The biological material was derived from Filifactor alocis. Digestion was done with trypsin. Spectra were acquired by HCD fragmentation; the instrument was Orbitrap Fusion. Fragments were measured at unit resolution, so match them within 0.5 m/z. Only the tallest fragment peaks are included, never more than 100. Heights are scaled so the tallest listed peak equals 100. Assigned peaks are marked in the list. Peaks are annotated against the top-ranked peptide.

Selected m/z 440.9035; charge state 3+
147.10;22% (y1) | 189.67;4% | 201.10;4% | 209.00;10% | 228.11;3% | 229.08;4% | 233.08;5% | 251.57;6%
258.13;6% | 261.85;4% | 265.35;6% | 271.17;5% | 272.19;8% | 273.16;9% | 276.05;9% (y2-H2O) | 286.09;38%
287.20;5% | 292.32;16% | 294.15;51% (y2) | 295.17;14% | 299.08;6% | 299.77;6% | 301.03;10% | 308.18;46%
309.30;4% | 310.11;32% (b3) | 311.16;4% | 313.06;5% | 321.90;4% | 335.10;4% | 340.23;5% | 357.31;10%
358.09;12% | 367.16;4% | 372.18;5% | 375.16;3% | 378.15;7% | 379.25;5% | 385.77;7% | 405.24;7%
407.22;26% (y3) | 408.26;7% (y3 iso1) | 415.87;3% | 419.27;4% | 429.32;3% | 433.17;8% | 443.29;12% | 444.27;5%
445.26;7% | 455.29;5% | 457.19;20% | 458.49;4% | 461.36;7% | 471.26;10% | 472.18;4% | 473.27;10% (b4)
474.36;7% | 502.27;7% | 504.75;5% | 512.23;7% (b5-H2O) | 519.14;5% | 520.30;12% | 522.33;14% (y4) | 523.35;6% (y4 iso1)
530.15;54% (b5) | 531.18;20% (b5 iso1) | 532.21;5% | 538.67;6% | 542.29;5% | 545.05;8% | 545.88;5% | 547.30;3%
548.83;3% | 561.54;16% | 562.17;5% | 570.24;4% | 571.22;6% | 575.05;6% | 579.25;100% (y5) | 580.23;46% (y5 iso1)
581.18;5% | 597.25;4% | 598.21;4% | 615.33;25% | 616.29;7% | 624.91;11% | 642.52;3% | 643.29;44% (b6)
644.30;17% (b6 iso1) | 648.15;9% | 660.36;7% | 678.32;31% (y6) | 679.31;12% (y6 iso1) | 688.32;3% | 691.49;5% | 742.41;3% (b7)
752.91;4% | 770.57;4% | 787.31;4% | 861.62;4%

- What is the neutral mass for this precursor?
  1319.689 Da, calculated as (m/z − 1.00728) × 3.

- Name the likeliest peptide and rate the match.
  1) TAHYGIVGDLFK | high

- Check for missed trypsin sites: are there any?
  No site was missed.

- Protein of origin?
  Electron transfer flavoprotein FAD-binding domain protein (etfA, D6GU06), residues 308 to 319.

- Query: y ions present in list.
  y1, y2, y3, y4, y5 and y6.

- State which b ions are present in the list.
  b3, b4, b5, b6 and b7.